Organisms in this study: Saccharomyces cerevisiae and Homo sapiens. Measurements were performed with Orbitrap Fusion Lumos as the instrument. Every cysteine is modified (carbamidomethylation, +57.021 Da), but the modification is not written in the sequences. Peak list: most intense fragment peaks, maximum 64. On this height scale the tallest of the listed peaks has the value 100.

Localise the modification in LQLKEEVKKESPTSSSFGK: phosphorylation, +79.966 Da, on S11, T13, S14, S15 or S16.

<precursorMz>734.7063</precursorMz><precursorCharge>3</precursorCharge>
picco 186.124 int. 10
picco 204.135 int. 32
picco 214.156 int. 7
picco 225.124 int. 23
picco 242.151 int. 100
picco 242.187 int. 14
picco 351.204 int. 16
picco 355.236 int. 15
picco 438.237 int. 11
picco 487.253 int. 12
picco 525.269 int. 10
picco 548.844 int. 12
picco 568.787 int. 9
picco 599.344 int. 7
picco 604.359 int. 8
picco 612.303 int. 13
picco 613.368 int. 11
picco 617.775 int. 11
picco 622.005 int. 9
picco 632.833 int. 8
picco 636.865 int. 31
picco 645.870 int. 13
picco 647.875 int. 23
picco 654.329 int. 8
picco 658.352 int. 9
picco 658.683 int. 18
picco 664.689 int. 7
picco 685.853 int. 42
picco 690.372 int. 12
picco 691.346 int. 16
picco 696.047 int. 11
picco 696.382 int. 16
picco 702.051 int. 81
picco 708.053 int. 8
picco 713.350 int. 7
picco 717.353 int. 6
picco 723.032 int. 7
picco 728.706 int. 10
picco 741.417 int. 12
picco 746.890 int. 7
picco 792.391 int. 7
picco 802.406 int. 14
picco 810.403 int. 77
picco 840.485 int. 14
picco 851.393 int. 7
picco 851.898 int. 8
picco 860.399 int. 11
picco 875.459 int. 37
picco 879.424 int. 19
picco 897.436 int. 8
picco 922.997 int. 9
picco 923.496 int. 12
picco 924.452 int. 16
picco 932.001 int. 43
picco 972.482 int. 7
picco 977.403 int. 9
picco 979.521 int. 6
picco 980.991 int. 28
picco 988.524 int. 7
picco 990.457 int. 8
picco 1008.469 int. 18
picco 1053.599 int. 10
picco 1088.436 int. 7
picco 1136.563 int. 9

Checked against y7 at 713.350 and y8 at 810.403: S11 fits, no fit for T13. The modification must be on S11, not on S14, to fit y6 at 612.303, y7 at 713.350 and y8 at 810.403. The assignment to S11 agrees with y5 at 525.269, y6 at 612.303 and y8 at 810.403, while the assignment to S15 does not. Result: site S11, LQLKEEVKKES(+79.97)PTSSSFGK.

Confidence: confident
Marked peaks:
242.151  b2
702.051  precursor-H3PO4+++
810.403  y8
932.001  y17-H3PO4++
875.459  y16-H3PO4++
204.135  y2
980.991  y17++
647.875  b11-H3PO4++
225.124  b2-NH3
879.424  y9-H3PO4
1008.469  y10-H3PO4
924.452  y16++
351.204  y3
355.236  b3
242.187  LK internal
840.485  b7
612.303  y6
548.844  b9++
741.417  b6
860.399  y15++
613.368  b10++
438.237  y4
617.775  y11++
525.269  y5
186.124  y2-H2O
728.706  precursor-H2O+++
568.787  y11-H3PO4++
1136.563  y11-H3PO4
977.403  y9
654.329  y17+++
604.359  b10-H2O++
851.898  y15-H2O++ 13C
632.833  y12-H3PO4++
214.156  a2
713.350  y7
792.391  y8-H2O
746.890  y14-H3PO4++
851.393  y15-H2O++
1088.436  y10-H2O
972.482  y17-NH3++
979.521  b18-H3PO4++